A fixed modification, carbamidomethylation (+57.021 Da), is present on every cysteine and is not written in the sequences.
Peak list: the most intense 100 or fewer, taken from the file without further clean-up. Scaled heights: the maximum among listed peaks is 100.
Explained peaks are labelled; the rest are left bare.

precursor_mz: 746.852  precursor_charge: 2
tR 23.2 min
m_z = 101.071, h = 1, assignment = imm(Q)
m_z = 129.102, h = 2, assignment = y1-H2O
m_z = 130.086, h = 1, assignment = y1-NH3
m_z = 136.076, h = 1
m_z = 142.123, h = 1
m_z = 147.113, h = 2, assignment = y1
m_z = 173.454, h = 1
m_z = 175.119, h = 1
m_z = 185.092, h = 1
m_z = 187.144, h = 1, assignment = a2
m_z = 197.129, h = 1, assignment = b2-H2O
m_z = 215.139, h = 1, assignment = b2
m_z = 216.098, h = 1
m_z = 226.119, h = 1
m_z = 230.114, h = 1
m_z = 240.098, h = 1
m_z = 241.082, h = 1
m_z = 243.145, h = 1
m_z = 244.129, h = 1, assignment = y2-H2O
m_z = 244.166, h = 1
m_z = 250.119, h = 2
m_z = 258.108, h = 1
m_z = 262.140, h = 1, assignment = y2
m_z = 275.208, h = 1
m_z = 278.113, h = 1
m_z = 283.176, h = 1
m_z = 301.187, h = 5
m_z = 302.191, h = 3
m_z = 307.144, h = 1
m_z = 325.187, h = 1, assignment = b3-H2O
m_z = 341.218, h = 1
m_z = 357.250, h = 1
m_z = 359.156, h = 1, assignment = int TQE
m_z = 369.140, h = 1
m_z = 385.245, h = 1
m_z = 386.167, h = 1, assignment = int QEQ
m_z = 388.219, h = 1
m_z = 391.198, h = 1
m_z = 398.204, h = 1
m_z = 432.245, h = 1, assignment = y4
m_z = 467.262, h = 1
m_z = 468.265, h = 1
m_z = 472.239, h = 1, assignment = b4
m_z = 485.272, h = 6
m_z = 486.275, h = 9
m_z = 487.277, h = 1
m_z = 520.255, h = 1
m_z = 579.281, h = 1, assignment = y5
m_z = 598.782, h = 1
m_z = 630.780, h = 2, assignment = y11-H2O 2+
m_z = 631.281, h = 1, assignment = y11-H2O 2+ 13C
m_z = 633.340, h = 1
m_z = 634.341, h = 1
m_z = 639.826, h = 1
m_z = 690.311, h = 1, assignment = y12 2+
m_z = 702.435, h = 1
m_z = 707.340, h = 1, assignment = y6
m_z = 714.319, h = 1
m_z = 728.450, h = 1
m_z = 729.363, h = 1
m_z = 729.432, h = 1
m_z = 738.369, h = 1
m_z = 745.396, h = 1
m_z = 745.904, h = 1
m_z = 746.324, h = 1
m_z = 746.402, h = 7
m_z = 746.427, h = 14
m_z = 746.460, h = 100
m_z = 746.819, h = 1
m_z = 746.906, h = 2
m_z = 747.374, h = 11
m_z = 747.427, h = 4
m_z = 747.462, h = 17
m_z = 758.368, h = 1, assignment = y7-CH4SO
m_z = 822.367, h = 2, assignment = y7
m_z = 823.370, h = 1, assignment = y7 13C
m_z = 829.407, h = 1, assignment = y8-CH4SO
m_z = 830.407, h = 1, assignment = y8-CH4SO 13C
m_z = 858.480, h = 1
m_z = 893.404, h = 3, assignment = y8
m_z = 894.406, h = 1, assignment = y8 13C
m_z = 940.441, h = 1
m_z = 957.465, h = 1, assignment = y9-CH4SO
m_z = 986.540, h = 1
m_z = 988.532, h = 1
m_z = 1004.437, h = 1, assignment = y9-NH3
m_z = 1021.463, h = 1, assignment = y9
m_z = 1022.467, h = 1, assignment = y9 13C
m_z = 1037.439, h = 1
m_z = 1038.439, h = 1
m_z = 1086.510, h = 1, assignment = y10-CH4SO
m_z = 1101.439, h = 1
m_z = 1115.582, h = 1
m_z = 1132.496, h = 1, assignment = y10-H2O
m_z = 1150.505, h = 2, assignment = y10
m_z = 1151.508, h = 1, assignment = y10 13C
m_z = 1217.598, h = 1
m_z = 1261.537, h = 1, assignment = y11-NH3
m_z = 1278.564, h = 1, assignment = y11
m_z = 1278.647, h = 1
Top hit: LTQEQADQM(+15.99)GLDK (confidence 0.99)
Chemical formula: C60H101N17O25S
Calculated monoisotopic mass: 1491.6875 Da
Explained intensity: 14%
Protein: Peptidyl-prolyl cis-trans isomerase (SMUL_2042, A0AA86APA5)

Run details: Species listed for the study: Sulfurospirillum multivorans and Sulfurospirillum cavolei NBRC 109482. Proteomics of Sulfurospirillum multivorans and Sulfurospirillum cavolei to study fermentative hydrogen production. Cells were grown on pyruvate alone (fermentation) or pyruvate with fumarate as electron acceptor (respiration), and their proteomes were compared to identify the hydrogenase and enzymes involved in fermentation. Experimental condition: material: cells; extract: crude extract, short SDS gel cleanup. Protease used: trypsin. Fragmentation was carried out by HCD, with Orbitrap Fusion as the instrument.